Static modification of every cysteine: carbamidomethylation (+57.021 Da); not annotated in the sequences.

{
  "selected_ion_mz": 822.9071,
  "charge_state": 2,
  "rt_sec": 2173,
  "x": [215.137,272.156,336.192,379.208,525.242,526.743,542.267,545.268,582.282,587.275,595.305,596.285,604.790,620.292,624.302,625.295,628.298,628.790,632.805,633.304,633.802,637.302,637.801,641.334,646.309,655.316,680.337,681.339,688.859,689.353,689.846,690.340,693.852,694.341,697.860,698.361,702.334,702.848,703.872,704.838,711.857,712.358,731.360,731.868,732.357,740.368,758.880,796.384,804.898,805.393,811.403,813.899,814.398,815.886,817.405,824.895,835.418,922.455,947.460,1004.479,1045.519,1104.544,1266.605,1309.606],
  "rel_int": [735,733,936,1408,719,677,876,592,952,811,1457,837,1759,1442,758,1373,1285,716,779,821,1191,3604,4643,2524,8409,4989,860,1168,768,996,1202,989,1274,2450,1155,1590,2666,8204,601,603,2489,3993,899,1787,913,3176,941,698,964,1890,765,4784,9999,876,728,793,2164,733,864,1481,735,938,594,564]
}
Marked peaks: 336.192 -> y3, 595.305 -> y6, 947.460 -> y9, 1004.479 -> y10, 1266.605 -> y12, 633.802 -> y12++, 702.334 -> y13++, 758.880 -> y14++, 379.208 -> b3, 542.267 -> b4, 641.334 -> b5, 698.361 -> b6, 835.418 -> b7, 922.455 -> b8, 604.790 -> b11++, 1309.606 -> b12, 655.316 -> b12++, 711.857 -> b13++, 740.368 -> b14++, 625.295 -> y12-NH3++, 525.242 -> b4-NH3, 624.302 -> b5-NH3, 681.339 -> b6-NH3, 817.405 -> b7-H2O, 545.268 -> b10-H2O++, 596.285 -> b11-NH3++, 646.309 -> b12-H2O++, 702.848 -> b13-H2O++, 731.360 -> b14-H2O++, 731.868 -> b14-NH3++, 813.899 -> parent-H2O++, 814.398 -> parent-NH3++, 215.137 -> int. TI, 712.358 -> b13++ 13C
Assignment: QLHYVGHSQGTTIGF
Chance of being right: 99%
Other contenders: none found
PTMs: none
Monoisotopic mass: 1643.8056 Da
Mass error: -3.6 ppm
Explained intensity: 68%
Backbone bonds with an ion: 13 of 14
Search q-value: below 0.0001
Source protein: Gastric triacylglycerol lipase (LIPF, P07098)
Residues: 165-179
Measured neutral mass: 1643.800 Da

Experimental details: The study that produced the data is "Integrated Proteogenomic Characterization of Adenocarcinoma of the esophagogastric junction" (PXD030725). Species of origin: Homo sapiens. Experimental condition: material: esophagogastric junction tissue. Enzyme: trypsin. The data come from autoflex.